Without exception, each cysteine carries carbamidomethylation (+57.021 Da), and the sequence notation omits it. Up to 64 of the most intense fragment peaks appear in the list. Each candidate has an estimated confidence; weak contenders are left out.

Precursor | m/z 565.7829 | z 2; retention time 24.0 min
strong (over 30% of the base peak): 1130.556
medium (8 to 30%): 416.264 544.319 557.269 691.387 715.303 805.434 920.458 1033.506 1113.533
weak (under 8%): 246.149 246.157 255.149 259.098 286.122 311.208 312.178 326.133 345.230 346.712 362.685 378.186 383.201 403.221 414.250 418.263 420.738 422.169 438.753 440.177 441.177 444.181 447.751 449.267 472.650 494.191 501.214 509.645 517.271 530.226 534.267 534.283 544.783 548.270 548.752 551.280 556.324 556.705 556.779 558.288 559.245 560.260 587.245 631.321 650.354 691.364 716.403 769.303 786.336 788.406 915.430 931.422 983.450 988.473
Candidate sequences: {"[+42.0106]-MSAAPSQAVAR": "85%"}
Mods: acetylation on the N-terminus | Molecular formula: C46H79N15O16S | Calculated mass: 1129.5550 Da | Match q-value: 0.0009 | Protein match: GTP-binding protein (CA606_02240, A0A290MQT2) | Position in protein: 1-11 | Taxon: Caulobacter vibrioides | Stretches of unproven order: M1-S6, A10-R11
Assignments: 246.16 [y2], 345.23 [y3], 416.26 [y4], 544.32 [y5], 587.25 [b6], 715.30 [b7], 786.34 [b8], 769.30 [b8-NH3], 556.78 [precursor-H2O²⁺], 557.27 [precursor-NH3²⁺], 1130.56 [precursor]

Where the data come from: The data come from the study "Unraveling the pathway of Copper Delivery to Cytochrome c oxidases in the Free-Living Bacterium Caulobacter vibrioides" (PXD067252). Source species: Caulobacter vibrioides NA1000. Experimental condition: strain: NA1000; material: whole cells. Proteolysis was carried out with trypsin. Tandem mass spectra were obtained on timsTOF Pro.